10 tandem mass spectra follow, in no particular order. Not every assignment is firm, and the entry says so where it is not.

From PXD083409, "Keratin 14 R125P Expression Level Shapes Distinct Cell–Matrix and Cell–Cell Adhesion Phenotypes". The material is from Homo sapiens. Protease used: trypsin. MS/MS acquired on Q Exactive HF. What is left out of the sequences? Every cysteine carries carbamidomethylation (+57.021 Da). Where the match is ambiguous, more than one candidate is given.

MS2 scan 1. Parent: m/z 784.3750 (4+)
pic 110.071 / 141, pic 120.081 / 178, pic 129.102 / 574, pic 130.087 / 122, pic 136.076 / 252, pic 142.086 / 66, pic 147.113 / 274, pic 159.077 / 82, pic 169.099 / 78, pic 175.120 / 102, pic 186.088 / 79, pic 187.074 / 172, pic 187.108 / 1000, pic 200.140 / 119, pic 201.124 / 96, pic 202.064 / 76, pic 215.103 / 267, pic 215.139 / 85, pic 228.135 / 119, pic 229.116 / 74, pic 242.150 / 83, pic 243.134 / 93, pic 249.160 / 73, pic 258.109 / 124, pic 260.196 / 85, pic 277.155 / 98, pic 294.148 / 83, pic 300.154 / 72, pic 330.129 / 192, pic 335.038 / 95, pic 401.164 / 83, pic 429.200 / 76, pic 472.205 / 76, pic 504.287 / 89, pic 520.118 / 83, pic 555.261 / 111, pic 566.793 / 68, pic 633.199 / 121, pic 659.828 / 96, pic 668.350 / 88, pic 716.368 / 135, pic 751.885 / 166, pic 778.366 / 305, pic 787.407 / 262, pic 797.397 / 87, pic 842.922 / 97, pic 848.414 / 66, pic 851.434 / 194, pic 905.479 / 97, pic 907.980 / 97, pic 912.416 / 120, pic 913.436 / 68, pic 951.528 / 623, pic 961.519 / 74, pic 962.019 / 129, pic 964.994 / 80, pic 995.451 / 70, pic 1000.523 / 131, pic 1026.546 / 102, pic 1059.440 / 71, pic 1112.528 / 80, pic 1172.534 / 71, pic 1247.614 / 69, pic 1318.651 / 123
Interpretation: DVDAAYMNKVELEAKVDALM[+15.9949]DEINFM[+15.9949]K
Chance of being right: 85%
Not ruled out: none
Calculated monoisotopic mass: 3133.4658 Da
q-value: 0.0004
Protein: Keratin, type II cytoskeletal 5 (KRT5, P13647)
Order taken from the database: D1-V2, Y6-A18, D21-E22, N24-F25
Annotated peaks: 147.11 y1, 294.15 y2, 555.26 y4, 668.35 y5, 912.42 y7, 1059.44 y8, 1172.53 y9, 215.10 b2, 330.13 b3, 401.16 b4, 472.21 b5, 129.10 y1-18, 130.09 y1-17, 848.41 y7-64, 995.45 y8-64, 187.11 a2, 258.11 int DAA, 300.15 int DAL, 120.08 imm. F, 136.08 imm. Y

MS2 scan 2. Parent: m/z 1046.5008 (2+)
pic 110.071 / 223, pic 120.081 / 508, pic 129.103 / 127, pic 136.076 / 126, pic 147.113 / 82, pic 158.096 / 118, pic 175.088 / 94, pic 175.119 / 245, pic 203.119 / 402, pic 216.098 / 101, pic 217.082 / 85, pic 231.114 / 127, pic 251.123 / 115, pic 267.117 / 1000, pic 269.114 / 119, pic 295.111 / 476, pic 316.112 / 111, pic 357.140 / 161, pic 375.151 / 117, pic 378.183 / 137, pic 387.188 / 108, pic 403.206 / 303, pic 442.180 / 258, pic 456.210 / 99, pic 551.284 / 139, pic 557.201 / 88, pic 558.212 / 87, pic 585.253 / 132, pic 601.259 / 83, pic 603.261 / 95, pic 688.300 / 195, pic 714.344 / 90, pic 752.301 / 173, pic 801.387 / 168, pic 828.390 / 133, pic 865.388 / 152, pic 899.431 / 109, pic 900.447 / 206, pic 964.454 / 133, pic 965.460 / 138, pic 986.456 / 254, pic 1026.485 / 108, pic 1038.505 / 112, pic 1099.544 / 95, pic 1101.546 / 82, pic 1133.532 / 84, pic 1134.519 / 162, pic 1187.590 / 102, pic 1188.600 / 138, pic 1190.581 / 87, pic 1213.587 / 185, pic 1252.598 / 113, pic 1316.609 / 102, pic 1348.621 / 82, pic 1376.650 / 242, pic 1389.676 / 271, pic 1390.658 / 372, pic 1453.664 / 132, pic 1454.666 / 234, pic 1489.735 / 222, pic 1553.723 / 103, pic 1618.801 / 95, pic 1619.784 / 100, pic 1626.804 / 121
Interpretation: TDGTVEIYNLSANYFQEK
Chance of being right: 99%
Not ruled out: none
Calculated monoisotopic mass: 2090.9797 Da
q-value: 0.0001
Protein: U3 small nucleolar RNA-associated protein 4 homolog (UTP4, Q969X6)
Order taken from the database: T1-D2, G3-T4, F15-E17
Annotated peaks: 147.11 y1, 551.28 y4, 714.34 y5, 828.39 y6, 899.43 y7, 986.46 y8, 1099.54 y9, 1213.59 y10, 1376.65 y11, 1489.74 y12, 1618.80 y13, 217.08 b2, 375.15 b4, 603.26 b6, 129.10 y1-18, 387.19 y3-17, 801.39 y13-17^2, 357.14 b4-18, 456.21 b5-18, 585.25 b6-18, 120.08 imm. F, 136.08 imm. Y

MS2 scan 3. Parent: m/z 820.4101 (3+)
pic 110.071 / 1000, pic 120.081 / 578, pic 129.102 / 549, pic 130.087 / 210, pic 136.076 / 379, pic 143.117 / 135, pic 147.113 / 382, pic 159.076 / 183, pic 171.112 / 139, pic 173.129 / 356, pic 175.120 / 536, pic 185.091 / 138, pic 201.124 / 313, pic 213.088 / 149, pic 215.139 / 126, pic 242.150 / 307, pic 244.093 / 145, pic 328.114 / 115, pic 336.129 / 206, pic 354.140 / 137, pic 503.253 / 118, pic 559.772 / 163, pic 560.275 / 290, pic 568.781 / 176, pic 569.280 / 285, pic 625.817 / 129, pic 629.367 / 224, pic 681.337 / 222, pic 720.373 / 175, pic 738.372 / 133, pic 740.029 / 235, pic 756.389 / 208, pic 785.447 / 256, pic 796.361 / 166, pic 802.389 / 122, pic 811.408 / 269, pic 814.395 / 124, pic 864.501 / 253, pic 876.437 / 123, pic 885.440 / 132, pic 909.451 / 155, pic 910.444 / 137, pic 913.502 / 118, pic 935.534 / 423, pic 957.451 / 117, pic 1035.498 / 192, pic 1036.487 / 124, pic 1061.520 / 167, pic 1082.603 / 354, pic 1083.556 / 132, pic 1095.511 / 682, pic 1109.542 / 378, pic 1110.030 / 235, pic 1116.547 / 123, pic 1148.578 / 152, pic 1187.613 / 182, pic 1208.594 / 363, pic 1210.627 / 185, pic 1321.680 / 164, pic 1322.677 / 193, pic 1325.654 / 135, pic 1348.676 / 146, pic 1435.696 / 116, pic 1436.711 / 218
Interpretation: GALPDDTEALQSLIDTHKEFMK
Chance of being right: 60%
Not ruled out: none
Annotated peaks: 147.11 y1, 1035.50 y8, 1148.58 y9, 1109.54 y19^2, 740.03 y19^3, 242.15 b3, 129.10 y1-18, 130.09 y1-17, 802.39 y6-17, 328.11 int PDD, 336.13 int DTH-18, 354.14 int DTH, 110.07 imm. H, 120.08 imm. F

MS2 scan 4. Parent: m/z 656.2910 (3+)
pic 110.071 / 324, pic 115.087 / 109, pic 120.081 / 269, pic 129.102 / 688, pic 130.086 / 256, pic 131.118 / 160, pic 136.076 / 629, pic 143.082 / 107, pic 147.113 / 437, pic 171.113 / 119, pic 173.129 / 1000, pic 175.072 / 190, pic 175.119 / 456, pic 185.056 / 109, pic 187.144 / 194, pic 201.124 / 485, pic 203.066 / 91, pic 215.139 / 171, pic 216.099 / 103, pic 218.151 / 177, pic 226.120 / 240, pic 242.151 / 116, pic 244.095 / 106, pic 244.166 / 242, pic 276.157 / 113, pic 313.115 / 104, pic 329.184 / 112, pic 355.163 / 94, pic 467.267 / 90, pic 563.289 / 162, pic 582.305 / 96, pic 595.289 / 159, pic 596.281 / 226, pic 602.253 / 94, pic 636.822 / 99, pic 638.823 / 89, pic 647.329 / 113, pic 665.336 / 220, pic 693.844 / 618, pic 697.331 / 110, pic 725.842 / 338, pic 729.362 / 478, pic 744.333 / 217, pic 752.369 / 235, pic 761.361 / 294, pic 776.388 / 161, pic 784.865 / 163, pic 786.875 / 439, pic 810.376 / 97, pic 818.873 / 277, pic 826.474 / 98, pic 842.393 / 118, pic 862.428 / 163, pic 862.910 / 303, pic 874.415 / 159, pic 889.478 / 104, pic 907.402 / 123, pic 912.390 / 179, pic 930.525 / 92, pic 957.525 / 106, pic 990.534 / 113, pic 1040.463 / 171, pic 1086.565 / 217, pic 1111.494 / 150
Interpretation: DSQDAGGFGPEDRLM[+15.9949]AER
Chance of being right: 90%
Not ruled out: none
Calculated monoisotopic mass: 1965.8487 Da
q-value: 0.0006
Protein: Plectin (PLEC, Q15149)
Order taken from the database: D1-S2, G7-F8, G9-E17
Annotated peaks: 175.12 y1, 595.29 y10^2, 697.33 y12^2, 725.84 y13^2, 761.36 y14^2, 818.87 y15^2, 203.07 b2, 563.29 y10-64^2, 665.34 y12-64^2, 693.84 y13-64^2, 729.36 y14-64^2, 786.88 y15-64^2, 185.06 b2-18, 313.12 b3-18, 175.07 a2, 120.08 imm. F

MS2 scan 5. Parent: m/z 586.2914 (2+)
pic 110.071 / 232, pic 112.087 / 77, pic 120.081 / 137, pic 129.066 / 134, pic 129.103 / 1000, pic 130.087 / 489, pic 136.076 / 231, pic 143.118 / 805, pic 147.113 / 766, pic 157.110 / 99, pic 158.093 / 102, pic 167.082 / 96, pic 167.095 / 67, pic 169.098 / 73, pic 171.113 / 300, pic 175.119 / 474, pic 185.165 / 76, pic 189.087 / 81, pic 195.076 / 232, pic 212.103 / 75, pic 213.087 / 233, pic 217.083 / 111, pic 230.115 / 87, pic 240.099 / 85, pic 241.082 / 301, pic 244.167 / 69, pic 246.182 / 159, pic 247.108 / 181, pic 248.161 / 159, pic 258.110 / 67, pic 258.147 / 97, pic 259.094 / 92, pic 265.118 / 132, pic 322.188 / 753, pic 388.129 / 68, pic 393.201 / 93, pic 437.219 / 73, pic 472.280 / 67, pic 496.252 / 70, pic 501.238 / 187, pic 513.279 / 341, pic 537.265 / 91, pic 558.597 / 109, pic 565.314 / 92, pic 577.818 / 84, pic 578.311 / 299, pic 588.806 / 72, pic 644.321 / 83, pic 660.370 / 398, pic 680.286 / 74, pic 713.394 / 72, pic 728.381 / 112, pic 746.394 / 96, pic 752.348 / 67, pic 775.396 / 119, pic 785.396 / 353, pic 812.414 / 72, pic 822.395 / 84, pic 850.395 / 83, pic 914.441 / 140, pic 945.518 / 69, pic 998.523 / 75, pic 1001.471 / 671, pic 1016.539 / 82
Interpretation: AVSEGYKDFR
Chance of being right: 99%
Not ruled out: none
Calculated monoisotopic mass: 1170.5669 Da
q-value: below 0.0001
Protein: Cytidine deaminase (CDA, P32320)
Order taken from the database: A1-V2
Annotated peaks: 175.12 y1, 322.19 y2, 437.22 y3, 565.31 y4, 728.38 y5, 785.40 y6, 393.20 y6^2, 914.44 y7, 1001.47 y8, 501.24 y8^2, 171.11 b2, 258.15 b3, 850.40 b8, 157.11 y1-18, 158.09 y1-17, 143.12 a2, 112.09 imm. R-17, 120.08 imm. F, 136.08 imm. Y

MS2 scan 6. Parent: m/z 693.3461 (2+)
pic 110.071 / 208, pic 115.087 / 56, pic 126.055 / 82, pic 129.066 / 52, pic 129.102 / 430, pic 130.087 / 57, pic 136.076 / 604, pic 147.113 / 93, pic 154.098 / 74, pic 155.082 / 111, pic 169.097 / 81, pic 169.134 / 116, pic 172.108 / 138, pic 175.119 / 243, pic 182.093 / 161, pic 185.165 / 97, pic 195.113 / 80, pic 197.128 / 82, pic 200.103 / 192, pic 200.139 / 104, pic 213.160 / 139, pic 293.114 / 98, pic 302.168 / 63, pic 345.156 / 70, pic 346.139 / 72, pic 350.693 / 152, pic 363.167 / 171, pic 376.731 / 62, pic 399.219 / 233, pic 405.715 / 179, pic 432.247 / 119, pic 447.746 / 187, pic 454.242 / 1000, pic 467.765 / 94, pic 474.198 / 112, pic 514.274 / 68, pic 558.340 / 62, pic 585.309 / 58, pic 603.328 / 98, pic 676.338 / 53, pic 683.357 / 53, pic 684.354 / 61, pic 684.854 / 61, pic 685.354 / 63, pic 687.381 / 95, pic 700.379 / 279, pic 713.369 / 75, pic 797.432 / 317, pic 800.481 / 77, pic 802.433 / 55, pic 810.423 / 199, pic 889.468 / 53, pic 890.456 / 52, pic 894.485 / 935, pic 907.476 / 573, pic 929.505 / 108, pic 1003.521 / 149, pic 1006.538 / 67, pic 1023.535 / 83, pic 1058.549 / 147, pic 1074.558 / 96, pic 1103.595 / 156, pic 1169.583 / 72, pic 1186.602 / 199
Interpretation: QAYEPPPPPAYR
Chance of being right: 99%
Not ruled out: none
Calculated monoisotopic mass: 1384.6776 Da
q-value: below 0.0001
Protein: Thyroid receptor-interacting protein 6 (TRIP6, Q15654)
Order taken from the database: Q1-A2, P8-Y11
Annotated peaks: 175.12 y1, 603.33 y5, 700.38 y6, 350.69 y6^2, 797.43 y7, 399.22 y7^2, 894.49 y8, 447.75 y8^2, 1023.54 y9, 1186.60 y10, 200.10 b2, 363.17 b3, 683.36 y6-17, 182.09 b2-18, 345.16 b3-18, 346.14 b3-17, 474.20 b4-18, 172.11 a2, 169.10 int PA, 195.11 int PP, 293.11 int YE, 136.08 imm. Y

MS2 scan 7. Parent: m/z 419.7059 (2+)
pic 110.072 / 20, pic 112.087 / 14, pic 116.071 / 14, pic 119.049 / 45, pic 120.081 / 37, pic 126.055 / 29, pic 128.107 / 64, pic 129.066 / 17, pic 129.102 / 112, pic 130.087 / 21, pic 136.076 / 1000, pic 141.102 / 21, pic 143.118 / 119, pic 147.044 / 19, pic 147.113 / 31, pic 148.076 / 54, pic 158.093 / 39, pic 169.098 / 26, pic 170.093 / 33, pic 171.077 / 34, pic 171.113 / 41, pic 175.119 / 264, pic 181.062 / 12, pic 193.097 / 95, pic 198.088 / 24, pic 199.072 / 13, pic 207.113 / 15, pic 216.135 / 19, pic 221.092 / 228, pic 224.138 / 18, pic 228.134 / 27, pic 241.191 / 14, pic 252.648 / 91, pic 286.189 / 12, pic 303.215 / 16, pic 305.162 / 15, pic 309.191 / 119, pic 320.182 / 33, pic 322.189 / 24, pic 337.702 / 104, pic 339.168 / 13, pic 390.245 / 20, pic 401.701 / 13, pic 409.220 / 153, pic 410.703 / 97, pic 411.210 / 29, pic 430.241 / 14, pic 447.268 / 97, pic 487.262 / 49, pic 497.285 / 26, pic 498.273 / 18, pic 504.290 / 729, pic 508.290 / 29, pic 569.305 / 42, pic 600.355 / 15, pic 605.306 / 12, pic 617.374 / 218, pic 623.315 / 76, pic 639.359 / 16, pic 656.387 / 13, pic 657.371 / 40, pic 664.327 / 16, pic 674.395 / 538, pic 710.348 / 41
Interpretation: QSDVAYR
Chance of being right: 99%
Not ruled out: none
Calculated monoisotopic mass: 837.3981 Da
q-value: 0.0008
Protein: Nebulin (NEB, P20929)
Order taken from the database: A5-Y6
Annotated peaks: 175.12 y1, 409.22 y3, 508.29 y4, 623.32 y5, 710.35 y6, 158.09 y1-17, 605.31 y5-18, 198.09 b2-18, 199.07 b2-17, 410.70 p-18^2, 112.09 imm. R-17, 136.08 imm. Y

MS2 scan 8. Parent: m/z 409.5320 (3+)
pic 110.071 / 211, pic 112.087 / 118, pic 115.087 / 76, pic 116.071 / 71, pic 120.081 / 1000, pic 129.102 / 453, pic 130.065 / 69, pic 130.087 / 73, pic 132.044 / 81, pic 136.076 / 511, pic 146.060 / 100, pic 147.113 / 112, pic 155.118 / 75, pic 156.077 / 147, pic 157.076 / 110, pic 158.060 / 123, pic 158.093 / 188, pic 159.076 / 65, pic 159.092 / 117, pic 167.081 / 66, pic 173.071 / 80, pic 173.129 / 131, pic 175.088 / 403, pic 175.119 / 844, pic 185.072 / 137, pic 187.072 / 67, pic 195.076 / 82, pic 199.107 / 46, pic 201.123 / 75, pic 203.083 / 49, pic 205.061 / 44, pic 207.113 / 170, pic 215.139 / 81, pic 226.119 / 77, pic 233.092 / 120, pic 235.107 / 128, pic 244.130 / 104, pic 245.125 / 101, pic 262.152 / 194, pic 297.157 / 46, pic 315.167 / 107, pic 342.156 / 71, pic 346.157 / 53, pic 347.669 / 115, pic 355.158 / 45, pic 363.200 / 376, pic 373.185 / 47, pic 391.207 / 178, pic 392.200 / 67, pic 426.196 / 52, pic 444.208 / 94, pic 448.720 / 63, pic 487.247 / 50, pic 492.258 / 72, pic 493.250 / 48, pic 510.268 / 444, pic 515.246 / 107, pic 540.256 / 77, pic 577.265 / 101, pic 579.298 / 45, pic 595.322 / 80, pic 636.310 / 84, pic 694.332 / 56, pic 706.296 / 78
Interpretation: EGSAVFAGFEGR
Chance of being right: 55%
Not ruled out: none
Annotated peaks: 175.12 y1, 636.31 y6, 187.07 b2, 444.21 b5, 158.09 y1-17, 426.20 b5-18, 159.08 a2, 315.17 int GSAV, 112.09 imm. R-17, 120.08 imm. F

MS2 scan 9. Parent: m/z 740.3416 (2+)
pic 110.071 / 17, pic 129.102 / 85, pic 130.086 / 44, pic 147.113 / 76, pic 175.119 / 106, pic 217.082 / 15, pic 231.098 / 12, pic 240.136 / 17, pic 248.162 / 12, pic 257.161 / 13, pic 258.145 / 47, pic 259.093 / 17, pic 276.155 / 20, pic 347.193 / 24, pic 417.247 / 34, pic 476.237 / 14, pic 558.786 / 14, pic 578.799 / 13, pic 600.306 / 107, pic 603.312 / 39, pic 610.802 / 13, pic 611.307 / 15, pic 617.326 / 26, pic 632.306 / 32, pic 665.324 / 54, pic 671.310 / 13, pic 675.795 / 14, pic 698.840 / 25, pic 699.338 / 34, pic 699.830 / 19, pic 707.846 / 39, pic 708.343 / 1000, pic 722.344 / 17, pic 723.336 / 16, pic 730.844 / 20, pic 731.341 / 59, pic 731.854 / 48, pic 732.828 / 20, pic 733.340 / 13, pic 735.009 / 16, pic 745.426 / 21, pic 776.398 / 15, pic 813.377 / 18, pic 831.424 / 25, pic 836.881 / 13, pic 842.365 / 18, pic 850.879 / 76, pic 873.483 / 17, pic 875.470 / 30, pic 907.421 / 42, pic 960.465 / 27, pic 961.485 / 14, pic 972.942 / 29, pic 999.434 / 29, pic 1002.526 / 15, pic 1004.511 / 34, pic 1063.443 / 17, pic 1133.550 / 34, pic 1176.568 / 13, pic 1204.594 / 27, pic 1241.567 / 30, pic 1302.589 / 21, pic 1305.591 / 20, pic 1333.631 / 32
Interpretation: SEM[+15.9949]REVEGELER
Chance of being right: 90%
Not ruled out: none
Calculated monoisotopic mass: 1478.6671 Da
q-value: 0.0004
Protein: Laminin subunit gamma-2 (LAMC2, Q13753)
Order taken from the database: S1-E2, V6-E7, G8-E9, L10-E11
Annotated peaks: 175.12 y1, 417.25 y3, 603.31 y5, 831.42 y7, 960.47 y8, 558.79 y9^2, 632.31 y10^2, 217.08 b2, 1063.44 b9, 600.31 y10-64^2, 813.38 b7-64, 999.43 b9-64, 1241.57 b11-64, 708.34 p-64^2, 731.34 p-18^2

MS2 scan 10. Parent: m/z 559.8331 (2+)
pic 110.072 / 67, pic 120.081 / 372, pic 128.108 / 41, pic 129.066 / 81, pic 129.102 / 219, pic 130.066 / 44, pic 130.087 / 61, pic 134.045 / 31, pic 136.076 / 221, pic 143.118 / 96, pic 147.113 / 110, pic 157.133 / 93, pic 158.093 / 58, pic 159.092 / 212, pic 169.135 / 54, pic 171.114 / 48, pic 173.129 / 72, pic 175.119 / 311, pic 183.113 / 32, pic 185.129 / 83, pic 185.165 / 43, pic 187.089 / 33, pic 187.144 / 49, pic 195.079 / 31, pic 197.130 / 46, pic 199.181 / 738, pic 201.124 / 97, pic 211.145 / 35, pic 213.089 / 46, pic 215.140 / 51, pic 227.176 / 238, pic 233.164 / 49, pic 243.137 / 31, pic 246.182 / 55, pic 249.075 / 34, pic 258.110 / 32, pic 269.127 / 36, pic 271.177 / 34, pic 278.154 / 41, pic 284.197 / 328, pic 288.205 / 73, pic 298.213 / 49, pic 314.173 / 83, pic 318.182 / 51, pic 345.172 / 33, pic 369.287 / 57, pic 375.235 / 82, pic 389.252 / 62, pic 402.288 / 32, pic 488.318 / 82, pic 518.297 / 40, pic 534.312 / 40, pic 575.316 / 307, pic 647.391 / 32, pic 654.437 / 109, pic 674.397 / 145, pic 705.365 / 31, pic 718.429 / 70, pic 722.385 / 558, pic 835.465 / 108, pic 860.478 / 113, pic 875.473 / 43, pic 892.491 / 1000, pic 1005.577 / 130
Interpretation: LLGLFGETLR
Chance of being right: 99%
Not ruled out: none
Calculated monoisotopic mass: 1117.6495 Da
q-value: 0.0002
Protein: Pericentrin (PCNT, O95613)
Order taken from the database: none
Annotated peaks: 175.12 y1, 288.21 y2, 389.25 y3, 518.30 y4, 575.32 y5, 722.39 y6, 835.47 y7, 892.49 y8, 1005.58 y9, 227.18 b2, 284.20 b3, 158.09 y1-17, 271.18 y2-17, 705.37 y6-17, 875.47 y8-17, 199.18 a2, 143.12 int LG-28, 171.11 int LG, 187.14 int TL-28, 197.13 int TL-18, 215.14 int TL, 318.18 int GLF, 120.08 imm. F